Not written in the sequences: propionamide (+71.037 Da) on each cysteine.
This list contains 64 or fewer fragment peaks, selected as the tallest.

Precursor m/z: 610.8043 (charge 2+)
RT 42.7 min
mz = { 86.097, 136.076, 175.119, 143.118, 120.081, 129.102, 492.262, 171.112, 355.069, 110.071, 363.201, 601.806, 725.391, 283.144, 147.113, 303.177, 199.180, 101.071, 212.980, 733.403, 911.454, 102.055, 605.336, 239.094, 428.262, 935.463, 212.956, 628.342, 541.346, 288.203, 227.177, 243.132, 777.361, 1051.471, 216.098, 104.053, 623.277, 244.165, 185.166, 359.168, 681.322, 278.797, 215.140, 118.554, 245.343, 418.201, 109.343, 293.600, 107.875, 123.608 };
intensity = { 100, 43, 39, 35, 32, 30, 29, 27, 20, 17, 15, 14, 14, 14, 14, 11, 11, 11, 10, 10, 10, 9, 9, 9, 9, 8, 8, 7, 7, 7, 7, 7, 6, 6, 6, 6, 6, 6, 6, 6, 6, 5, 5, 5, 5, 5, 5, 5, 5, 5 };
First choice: GLDSDQLGM(ox)LR (0.90)
Modifications: oxidation on M9 | Formula: C49H85N15O19S | Mass error: +6.0 ppm | Bond coverage: 7 of 10 | Protein: Signal transducer and activator of transcription (STAT2, E1B8Z4) | Protein positions: 511-521 | Species: Bos taurus | Neutral mass: 1219.594 Da | Order taken from the database: G1-L2, S4-D5, G8-M9
Matched peaks: immonium L/I at 86.10; immonium Q at 101.07; immonium M at 104.05; a(2) at 143.12; b(2) at 171.11; y(1) at 175.12; y(2) at 288.20; y(5)++ at 303.18; y(4)-CH4SO at 428.26; y(4) at 492.26; y(5)-CH4SO at 541.35; p-H2O++ at 601.81; y(5) at 605.34; y(6) at 733.40; y(8) at 935.46

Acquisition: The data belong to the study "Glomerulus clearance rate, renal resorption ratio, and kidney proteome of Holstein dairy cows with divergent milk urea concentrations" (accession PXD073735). This sample is of Bos taurus origin. Experimental condition: strain: German Holstein; material: kidney cortex and medulla; medium: total mixed ration, 15% crude protein. Protease used: trypsin. The mass spectrometer was Q Exactive HF.